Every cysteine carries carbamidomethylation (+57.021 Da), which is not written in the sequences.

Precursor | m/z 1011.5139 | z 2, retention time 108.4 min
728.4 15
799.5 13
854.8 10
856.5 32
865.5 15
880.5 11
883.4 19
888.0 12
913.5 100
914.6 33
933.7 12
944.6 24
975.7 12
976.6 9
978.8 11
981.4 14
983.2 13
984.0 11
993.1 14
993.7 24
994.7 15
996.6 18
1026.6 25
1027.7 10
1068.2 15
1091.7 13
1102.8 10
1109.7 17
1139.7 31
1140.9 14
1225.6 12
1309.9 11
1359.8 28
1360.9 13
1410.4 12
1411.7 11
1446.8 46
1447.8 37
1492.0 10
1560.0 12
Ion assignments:
728.4 → y(6)
799.5 → y(7)
856.5 → y(8)
865.5 → b(8)-H2O
883.4 → b(8)
913.5 → y(9)
914.6 → y(9) 13C
996.6 → b(9)
1026.6 → y(10)
1027.7 → y(10) 13C
1091.7 → b(10)-H2O
1109.7 → b(10)
1139.7 → y(11)
1140.9 → y(11) 13C
1359.8 → y(13)
1360.9 → y(13) 13C
1446.8 → y(14)
1447.8 → y(14) 13C
1560.0 → y(15)
Best hit: FTDVISGYLLGGAETDHVK 0.99
Modified residues: none
Chemical formula: C91H140N22O30
Error: +1.3 ppm
Share of listed intensity explained: 64%
Bond coverage: 9 of 18
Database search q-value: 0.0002
From protein: DUF481 domain-containing protein (MXAN_6090, Q1CZE8)
Residues: 171-189
Organism: Myxococcus xanthus
Precursor neutral mass: 2021.013 Da
Stretches of unproven order: F1-V4, G7-Y8, E14-K19

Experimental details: Taxon: Myxococcus xanthus DK 1622. Protease used: trypsin. MS instrument: LTQ Orbitrap Velos | fragmentation: CID. Expect fragment mass errors of up to 0.5 m/z.